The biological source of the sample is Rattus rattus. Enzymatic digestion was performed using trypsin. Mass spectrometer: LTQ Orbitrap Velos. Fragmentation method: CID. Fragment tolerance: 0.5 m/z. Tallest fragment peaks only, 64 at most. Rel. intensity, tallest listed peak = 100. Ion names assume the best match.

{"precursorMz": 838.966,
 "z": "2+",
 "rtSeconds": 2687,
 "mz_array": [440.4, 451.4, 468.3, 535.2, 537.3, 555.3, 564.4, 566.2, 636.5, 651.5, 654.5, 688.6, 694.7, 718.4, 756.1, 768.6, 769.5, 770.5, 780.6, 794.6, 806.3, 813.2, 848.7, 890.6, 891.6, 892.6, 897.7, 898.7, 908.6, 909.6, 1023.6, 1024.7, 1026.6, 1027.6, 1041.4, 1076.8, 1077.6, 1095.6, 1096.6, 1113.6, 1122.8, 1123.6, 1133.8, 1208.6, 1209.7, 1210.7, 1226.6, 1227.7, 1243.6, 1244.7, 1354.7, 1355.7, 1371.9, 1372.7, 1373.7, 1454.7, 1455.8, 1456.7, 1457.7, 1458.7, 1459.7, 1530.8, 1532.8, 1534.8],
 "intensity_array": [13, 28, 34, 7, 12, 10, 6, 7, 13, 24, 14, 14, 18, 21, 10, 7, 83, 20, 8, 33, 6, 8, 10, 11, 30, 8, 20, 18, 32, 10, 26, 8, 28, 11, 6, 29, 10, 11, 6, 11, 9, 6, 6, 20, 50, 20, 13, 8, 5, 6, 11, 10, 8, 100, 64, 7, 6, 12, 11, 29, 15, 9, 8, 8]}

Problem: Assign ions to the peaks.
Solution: 769.5 is b(4), 1209.7 is y(8), 468.3 is b(1), 908.6 is y(5), 891.6 is y(5)-NH3, 451.4 is y(1), 1026.6 is b(6), 1023.6 is y(6), 651.5 is y(3), 770.5 is b(4) isotope, 1208.6 is b(8)-H2O, 1210.7 is y(8) isotope, 654.5 is b(3), 1226.6 is b(8), 636.5 is b(3)-H2O, 440.4 is a(1), 537.3 is b(2)-H2O, 1027.6 is b(6) isotope, 1113.6 is b(7), 1095.6 is b(7)-H2O, 890.6 is y(5)-H2O, 909.6 is y(5) isotope, 555.3 is b(2), 1122.8 is y(7), 1024.7 is y(6) isotope, 892.6 is y(5)-NH3 isotope, 1227.7 is b(8) isotope, 780.6 is y(4), 1123.6 is y(7) isotope, 564.4 is y(2)

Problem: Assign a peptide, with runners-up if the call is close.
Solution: [iTRAQ8plex]-YSVDQESLK[iTRAQ8plex]
How sure: 0.99

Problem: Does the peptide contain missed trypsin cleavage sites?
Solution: Missed sites: 0.

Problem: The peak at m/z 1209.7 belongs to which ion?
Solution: m/z 1209.7 is assigned as y(8), that is, the last 8 residues (SVDQESLK), charge 1+.

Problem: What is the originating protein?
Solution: Neurolysin, mitochondrial (Nln, P42676, Rattus norvegicus), residues 373 to 381.

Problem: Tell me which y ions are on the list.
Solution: y1, y2, y3, y4, y5, y6, y7 and y8.